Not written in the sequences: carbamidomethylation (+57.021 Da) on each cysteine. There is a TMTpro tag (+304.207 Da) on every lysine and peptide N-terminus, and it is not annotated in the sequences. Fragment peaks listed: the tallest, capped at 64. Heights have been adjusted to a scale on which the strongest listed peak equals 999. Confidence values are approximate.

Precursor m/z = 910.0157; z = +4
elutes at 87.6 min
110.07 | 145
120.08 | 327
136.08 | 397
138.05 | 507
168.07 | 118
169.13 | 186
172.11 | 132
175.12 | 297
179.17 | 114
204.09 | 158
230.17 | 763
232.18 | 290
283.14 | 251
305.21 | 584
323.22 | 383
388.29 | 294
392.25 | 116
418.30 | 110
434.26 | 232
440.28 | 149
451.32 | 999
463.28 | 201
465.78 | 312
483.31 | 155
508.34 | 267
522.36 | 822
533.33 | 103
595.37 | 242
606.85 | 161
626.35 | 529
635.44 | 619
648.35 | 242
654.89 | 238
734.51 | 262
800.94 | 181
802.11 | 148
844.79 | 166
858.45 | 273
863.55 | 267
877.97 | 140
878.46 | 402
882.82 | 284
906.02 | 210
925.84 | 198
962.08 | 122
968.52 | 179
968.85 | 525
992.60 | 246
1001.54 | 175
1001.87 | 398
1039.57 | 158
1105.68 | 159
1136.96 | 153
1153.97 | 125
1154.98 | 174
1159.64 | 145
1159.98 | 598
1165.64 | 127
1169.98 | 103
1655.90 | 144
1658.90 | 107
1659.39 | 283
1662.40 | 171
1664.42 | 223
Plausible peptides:
1. EVDLKDYEDQQKQLEQ[Deamidated]VIAK - very strong
Mods: deamidation on Q16; Formula: C137[13C]28H270N30[15N]8O51; Calculated monoisotopic mass: 3636.0404 Da; Error: -1.9 ppm; Share of listed intensity explained: 42%; Cleavages seen: 14 of 19; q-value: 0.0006; Protein's organism: Homo sapiens; Order taken from the database: L4-D6, Y7-E8, Q10-K12
Fragment ions:
- y1, 451.32
- y2, 522.36
- y3, 635.44
- intact tag, 305.21
- b16^3+ isotope, 968.85
- b17^3+ isotope, 1001.87
- imm Y, 136.08
- b9^2+, 858.45
- y5, 863.55
- y4, 734.51
- y6, 992.60
- b3, 648.35
- b6^2+, 654.89
- b1, 434.26
- b8^2+, 800.94
- b16^3+, 968.52
- b17^3+, 1001.54
- b13^3+, 844.79
- y7, 1105.68
- b12^3+, 802.11
- b2, 533.33

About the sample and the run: Biological source: Homo sapiens. Digestion was done with trypsin. Note that the data were acquired on Orbitrap Exploris 480 with HCD fragmentation.